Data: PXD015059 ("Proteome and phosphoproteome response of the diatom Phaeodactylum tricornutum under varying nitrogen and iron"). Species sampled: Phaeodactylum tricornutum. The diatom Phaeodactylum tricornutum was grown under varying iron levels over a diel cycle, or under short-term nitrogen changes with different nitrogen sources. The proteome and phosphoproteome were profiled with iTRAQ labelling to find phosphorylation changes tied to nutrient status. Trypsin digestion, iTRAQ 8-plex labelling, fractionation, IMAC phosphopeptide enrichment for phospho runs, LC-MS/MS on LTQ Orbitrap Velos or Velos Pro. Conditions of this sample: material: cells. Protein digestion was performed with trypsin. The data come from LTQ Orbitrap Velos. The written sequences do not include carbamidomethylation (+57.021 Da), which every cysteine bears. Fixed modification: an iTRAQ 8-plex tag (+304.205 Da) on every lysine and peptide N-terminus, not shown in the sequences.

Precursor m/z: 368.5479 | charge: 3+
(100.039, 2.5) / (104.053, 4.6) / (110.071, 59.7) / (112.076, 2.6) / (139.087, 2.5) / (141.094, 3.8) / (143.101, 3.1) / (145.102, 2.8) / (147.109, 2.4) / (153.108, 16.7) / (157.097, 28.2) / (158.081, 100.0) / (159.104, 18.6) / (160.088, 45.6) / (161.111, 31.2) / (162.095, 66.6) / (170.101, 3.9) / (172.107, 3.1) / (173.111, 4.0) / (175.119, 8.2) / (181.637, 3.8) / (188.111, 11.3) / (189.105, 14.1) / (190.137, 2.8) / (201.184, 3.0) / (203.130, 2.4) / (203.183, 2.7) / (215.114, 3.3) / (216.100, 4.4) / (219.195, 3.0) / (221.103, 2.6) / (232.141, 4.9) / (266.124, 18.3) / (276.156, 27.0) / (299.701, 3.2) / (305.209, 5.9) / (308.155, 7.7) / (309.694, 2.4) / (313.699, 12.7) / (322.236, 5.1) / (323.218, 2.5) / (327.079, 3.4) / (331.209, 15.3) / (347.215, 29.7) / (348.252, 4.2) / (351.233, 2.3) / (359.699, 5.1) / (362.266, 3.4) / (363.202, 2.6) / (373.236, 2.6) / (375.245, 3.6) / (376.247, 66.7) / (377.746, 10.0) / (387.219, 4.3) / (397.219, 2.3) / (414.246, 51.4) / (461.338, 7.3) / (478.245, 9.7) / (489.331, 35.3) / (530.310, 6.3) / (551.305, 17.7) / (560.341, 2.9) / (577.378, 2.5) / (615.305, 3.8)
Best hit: AIHM[Oxidation]VGR
Est. probability: 99%
Modifications: oxidation on M4
Calculated monoisotopic mass: 1102.6224 Da
Mass error: -0.5 ppm
Intensity explained: 50%
Backbone bonds with an ion: 6 of 6
Protein: Uncharacterized protein (PTTT1_LOCUS47635, A0A8J9SVV8)
Protein positions: 141-147
Species: Phaeodactylum tricornutum
Annotation: imm M 104.053; imm H 110.071; y4 3+ 160.088; y1 175.119; y2-NH3 215.114; y2 232.141; y5-CH4SO 2+ 276.156; y5 2+ 308.155; b3 2+ 313.699; y3 331.209; prec-CH4SO 3+ 347.215; a1 348.252; b1 376.247; b4 2+ 387.219; y4-CH4SO 414.246; a2 461.338; y4 478.245; b2 489.331; y5-CH4SO 551.305; y5 615.305